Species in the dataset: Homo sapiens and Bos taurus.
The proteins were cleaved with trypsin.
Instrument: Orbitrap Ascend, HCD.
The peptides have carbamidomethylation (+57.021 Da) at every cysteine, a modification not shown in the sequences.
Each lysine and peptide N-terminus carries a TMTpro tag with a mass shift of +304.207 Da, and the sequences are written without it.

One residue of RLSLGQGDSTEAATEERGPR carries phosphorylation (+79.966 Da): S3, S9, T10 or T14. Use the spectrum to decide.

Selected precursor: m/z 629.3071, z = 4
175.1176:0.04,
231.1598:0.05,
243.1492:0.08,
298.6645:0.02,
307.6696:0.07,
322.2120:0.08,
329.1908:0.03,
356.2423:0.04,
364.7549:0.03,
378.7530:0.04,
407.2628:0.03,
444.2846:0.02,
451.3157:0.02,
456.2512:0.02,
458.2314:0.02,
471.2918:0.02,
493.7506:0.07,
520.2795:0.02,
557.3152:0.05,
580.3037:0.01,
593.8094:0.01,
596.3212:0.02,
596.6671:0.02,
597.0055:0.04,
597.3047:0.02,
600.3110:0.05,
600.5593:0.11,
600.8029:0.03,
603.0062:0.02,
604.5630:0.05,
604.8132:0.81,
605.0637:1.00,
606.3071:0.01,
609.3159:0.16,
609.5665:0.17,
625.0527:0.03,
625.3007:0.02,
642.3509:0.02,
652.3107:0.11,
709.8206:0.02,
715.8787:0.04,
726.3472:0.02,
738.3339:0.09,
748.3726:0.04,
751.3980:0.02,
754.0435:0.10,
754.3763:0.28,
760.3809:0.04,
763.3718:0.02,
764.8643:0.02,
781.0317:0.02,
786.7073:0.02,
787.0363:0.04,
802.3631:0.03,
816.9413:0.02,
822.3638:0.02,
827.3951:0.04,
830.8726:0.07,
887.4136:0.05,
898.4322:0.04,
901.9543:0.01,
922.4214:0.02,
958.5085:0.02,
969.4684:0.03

S3 bears the modification, and the peptide is RLS[+79.9663]LGQGDSTEAATEERGPR. Putting the modification on S3 matches y12^2 at 652.3107, y14^2 at 738.3339 and y16^2 at 830.8726; putting it on S9 does not. A fit to y12^2 at 652.3107, y14^2 at 738.3339 and y16^2 at 830.8726 is obtained with S3 and not with T10. Putting the modification on S3 matches y9^2 at 493.7506, y12^2 at 652.3107 and y14^2 at 738.3339; putting it on T14 does not.

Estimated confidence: 99%
Explained peaks: {"175.1176": "y1", "231.1598": "b1^2", "243.1492": "y4^2", "298.6645": "y5-18^2", "307.6696": "y5^2", "322.2120": "b3-98^2", "329.1908": "y3", "378.7530": "b4-98^2", "407.2628": "b5-98^2", "456.2512": "b5^2", "458.2314": "y8^2", "471.2918": "b6-98^2", "493.7506": "y9^2", "520.2795": "b6^2", "557.3152": "b8-98^2", "596.3212": "y5-18", "597.3047": "y5-17", "604.8132": "precursor-98^4", "605.0637": "precursor-98^4+i", "606.3071": "b8^2", "625.0527": "precursor-17^4", "625.3007": "precursor-17^4+i", "652.3107": "y12^2", "709.8206": "y13^2", "715.8787": "b11-98^2", "726.3472": "y6-17", "738.3339": "y14^2", "751.3980": "b12-98^2", "764.8643": "b11^2", "802.3631": "y15^2", "822.3638": "y16-17^2", "827.3951": "y7-17", "830.8726": "y16^2", "887.4136": "y17^2", "898.4322": "y8-17", "901.9543": "b15-98^2", "969.4684": "y9-17"}